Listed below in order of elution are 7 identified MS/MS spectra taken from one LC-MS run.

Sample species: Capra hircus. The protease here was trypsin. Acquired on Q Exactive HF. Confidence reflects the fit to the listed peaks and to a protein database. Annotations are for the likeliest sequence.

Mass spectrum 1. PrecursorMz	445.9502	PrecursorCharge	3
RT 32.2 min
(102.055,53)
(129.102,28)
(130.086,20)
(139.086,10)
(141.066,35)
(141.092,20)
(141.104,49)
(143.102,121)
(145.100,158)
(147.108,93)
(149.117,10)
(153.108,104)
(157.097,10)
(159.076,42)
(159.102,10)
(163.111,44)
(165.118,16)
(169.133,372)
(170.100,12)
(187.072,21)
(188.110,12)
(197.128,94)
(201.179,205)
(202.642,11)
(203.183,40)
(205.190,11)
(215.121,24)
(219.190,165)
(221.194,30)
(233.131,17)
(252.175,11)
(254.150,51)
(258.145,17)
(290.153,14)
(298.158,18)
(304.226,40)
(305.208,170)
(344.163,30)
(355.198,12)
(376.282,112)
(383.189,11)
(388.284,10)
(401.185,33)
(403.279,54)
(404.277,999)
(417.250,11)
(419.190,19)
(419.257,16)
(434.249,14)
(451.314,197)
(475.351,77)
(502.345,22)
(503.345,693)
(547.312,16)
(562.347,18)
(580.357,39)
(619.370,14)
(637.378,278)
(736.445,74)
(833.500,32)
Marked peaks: y1 = 451.314, y2 = 580.357, y3 = 637.378, y4 = 736.445, y5 = 833.500, y5^2 = 417.250, b1 = 404.277, b2 = 503.345, y2-H2O = 562.347, y3-H2O = 619.370, a1 = 376.282, a2 = 475.351, internal VG-CO = 129.102, internal VG = 157.097, internal GE-CO = 159.076, internal VP-CO = 169.133, internal GE = 187.072, internal VP = 197.128, internal PVG = 254.150, internal PVGE = 383.189, E immonium = 102.055, tag ion = 305.208
Top hit: (itraq8)-VVPVGEK(itraq8) (99%)
Order not shown by the fragments: none

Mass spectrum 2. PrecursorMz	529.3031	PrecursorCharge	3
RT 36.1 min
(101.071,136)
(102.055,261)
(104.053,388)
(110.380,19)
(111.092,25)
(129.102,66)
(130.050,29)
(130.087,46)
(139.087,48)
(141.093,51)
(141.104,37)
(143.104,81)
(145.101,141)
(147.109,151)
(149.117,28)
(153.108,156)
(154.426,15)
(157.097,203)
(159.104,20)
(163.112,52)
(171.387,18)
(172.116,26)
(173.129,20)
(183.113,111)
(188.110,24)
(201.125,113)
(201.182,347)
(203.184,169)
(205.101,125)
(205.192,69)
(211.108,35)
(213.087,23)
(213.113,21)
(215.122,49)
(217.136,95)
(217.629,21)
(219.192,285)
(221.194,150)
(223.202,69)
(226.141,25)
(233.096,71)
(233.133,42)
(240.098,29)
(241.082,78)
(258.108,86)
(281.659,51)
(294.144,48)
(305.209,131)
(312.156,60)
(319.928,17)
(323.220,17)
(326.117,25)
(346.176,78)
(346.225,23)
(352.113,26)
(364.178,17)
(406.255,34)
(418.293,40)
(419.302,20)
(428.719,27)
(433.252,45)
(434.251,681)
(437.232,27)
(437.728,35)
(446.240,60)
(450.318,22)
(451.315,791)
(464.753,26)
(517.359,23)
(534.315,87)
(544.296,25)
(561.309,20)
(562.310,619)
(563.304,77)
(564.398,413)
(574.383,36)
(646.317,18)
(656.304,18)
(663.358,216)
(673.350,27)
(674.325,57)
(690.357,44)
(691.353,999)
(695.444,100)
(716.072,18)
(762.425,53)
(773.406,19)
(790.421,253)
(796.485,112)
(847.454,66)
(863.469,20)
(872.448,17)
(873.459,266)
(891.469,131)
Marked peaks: y1 = 451.315, y2 = 564.398, y3 = 695.444, y4 = 796.485, b1 = 434.251, b2 = 562.310, b3 = 691.353, b4 = 790.421, b5 = 891.469, b2-H2O = 544.296, b3-NH3 = 674.325, b5-H2O = 873.459, a1 = 406.255, a2 = 534.315, a3 = 663.358, a4 = 762.425, a5 = 863.469, internal TM-CO = 205.101, internal TM = 233.096, internal QE-H2O = 240.098, internal QE = 258.108, internal TML = 346.176, Q immonium = 101.071, E immonium = 102.055, M immonium = 104.053, tag ion = 305.209
Top hit: (itraq8)-EQEVTMLK(itraq8) (99%)
Order not shown by the fragments: none

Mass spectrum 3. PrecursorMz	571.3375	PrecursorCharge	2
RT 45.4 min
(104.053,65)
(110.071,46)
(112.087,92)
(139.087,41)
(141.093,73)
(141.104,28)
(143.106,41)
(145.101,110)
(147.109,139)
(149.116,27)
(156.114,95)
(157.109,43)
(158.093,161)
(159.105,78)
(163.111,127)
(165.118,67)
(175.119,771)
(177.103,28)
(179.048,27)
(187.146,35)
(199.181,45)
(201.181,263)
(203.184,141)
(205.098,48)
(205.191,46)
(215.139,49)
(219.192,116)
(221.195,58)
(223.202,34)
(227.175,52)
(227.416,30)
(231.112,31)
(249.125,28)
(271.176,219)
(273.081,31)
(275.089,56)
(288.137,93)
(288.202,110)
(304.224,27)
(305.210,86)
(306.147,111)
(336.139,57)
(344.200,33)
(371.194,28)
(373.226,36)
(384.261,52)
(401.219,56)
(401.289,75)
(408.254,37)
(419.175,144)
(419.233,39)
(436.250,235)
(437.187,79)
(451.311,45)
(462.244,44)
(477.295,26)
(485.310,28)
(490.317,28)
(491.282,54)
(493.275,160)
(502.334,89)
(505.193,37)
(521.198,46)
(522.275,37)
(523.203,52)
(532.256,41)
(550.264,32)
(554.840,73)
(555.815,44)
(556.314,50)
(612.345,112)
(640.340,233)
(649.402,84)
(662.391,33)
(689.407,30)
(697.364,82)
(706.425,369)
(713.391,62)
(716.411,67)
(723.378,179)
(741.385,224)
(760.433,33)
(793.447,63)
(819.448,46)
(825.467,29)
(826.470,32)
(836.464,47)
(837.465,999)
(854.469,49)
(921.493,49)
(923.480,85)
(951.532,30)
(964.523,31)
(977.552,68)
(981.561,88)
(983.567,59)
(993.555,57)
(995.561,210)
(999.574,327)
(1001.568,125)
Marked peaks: y1 = 175.119, y2 = 288.202, y3 = 401.289, y4 = 502.334, y5 = 649.402, y6 = 706.425, b1 = 436.250, b2 = 493.275, b3 = 640.340, b4 = 741.385, b5 = 854.469, y1-H2O = 157.109, y1-NH3 = 158.093, y2-NH3 = 271.176, y3-NH3 = 384.261, y4-NH3 = 485.310, y6-NH3 = 689.407, b4-H2O = 723.378, b5-H2O = 836.464, a1 = 408.254, a3 = 612.345, a4 = 713.391, internal GFT = 306.147, M immonium = 104.053, R-NH3 immonium = 112.087, tag ion = 305.210
Top hit: (itraq8)-MGFTILR (99%)
Order not shown by the fragments: none

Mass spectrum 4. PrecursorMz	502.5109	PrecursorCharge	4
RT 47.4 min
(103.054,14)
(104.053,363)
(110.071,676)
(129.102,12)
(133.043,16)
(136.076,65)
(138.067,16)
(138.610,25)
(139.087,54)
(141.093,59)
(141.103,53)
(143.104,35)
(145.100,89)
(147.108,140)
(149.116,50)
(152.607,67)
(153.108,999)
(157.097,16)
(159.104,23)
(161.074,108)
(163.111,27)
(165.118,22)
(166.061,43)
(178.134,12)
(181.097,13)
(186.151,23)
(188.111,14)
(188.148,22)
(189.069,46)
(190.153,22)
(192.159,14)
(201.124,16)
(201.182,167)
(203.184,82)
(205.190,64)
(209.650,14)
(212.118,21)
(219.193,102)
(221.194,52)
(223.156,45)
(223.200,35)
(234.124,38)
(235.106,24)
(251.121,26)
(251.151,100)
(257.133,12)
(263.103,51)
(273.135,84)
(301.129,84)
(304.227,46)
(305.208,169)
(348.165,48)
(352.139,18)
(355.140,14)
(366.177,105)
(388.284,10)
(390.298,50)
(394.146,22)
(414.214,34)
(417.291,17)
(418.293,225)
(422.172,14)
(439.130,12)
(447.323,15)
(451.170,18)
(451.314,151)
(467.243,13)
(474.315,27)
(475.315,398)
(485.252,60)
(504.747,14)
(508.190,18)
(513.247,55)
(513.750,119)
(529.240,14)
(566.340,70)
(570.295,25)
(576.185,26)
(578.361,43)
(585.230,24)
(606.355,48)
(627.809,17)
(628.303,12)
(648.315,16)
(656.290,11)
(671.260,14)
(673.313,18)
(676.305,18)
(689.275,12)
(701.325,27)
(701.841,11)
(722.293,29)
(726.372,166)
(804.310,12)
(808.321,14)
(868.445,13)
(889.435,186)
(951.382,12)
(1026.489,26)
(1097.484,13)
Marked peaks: y1 = 451.314, y2 = 566.340, y3 = 726.372, y4 = 889.435, y5 = 1026.489, y5^2 = 513.750, y6^2 = 570.295, y7^2 = 627.809, b1 = 418.293, b2 = 475.315, b3 = 606.355, b5 = 868.445, y5-H2O^2 = 504.747, a1 = 390.298, a2 = 447.323, a3 = 578.361, internal DLH = 366.177, internal LHY = 414.214, internal DLHY = 529.240, internal HYC(cam)D = 576.185, M immonium = 104.053, H immonium = 110.071, C(cam) immonium = 133.043, Y immonium = 136.076, tag ion = 305.208
Top hit: (itraq8)-LGMFDLHYC(cam)DK(itraq8) (99%)
Order not shown by the fragments: none

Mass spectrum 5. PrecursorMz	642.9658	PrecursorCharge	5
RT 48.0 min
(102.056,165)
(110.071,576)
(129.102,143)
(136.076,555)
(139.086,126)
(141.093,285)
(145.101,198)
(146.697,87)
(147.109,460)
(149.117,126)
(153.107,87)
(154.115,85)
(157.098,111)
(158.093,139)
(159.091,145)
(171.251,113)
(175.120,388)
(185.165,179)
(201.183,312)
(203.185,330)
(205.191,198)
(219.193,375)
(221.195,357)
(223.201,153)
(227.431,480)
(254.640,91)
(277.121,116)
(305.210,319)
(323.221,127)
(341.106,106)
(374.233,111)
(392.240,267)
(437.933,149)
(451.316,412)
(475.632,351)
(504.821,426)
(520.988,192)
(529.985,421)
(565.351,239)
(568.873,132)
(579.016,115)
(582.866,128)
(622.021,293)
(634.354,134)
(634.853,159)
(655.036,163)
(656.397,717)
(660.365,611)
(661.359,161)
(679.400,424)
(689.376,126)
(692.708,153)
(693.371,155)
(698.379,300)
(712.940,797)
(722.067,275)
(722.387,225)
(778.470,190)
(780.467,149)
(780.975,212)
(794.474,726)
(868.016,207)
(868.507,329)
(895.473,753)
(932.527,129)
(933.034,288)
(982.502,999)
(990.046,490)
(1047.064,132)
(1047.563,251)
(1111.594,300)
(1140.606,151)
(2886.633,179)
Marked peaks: y1 = 451.316, y2 = 565.351, y3 = 679.400, y4 = 778.470, b3^2 = 504.821, b5^2 = 582.866, b6^2 = 656.397, b6^3 = 437.933, b7^2 = 712.940, b7^3 = 475.632, b8^2 = 794.474, b8^3 = 529.985, b9^2 = 868.016, b9^3 = 579.016, b10^2 = 932.527, b10^3 = 622.021, b11^2 = 990.046, b11^3 = 660.365, b12^2 = 1047.064, b12^3 = 698.379, b13^3 = 722.067, internal GV-CO = 129.102, internal GV = 157.098, E immonium = 102.056, Y immonium = 136.076, tag ion = 305.210, b12^2+i = 1047.563
Top hit: (itraq8)-RK(itraq8)DGVFLYFEDNAGVIVNNK(itraq8) (99%)
Order not shown by the fragments: R1-D3, G4-V5, G14-I16

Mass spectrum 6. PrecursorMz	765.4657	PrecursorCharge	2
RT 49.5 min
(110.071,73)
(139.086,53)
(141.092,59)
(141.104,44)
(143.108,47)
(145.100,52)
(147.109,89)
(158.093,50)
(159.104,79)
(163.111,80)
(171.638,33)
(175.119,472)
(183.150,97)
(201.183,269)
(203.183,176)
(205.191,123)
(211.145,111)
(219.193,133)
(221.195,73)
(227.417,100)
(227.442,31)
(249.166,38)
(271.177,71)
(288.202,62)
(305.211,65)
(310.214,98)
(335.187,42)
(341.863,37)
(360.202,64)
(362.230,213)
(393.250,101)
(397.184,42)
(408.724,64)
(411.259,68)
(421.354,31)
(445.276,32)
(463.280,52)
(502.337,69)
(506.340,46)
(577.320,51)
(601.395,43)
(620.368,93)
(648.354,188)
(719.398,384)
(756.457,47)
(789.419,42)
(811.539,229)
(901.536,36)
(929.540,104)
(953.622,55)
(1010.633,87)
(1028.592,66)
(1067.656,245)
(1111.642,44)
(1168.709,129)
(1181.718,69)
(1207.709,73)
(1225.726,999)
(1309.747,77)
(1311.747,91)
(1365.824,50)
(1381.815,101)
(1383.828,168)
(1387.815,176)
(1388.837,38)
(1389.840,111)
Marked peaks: y1 = 175.119, y2 = 288.202, y4 = 502.337, y5 = 601.395, y7 = 811.539, y9 = 953.622, y10 = 1010.633, y11 = 1067.656, y12 = 1168.709, b1 = 362.230, b2 = 463.280, b4 = 577.320, b5 = 648.354, b6 = 719.398, b8 = 929.540, b9 = 1028.592, y1-NH3 = 158.093, y2-NH3 = 271.177, b2-H2O = 445.276, b10-H2O = 1111.642, a5 = 620.368, a8 = 901.536, parent-H2O^2 = 756.457, internal PIV = 310.214, internal PIVT = 411.259, tag ion = 305.211
Top hit: (itraq8)-GTGGAAPIVTLLR (99%)
Order not shown by the fragments: P7-I8, T10-L11

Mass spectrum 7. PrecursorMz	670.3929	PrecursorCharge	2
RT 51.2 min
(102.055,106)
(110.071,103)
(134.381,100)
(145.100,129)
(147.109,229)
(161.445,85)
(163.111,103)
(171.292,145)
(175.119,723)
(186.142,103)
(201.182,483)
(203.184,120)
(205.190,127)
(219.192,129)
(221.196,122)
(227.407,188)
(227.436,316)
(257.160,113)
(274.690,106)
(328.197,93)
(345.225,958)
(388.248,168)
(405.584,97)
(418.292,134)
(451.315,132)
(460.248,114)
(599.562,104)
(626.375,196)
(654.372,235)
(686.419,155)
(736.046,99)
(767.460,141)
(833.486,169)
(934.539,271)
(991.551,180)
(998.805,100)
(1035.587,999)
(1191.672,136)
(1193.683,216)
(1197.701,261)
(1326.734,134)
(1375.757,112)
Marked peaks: y1 = 175.119, y3 = 345.225, y4 = 460.248, y6 = 686.419, y7 = 833.486, y8 = 934.539, b3 = 654.372, b4 = 767.460, y2-NH3 = 257.160, y3-NH3 = 328.197, a3 = 626.375
Top hit: (itraq8)-TTFLLDAVR (99%)
Order not shown by the fragments: A7-V8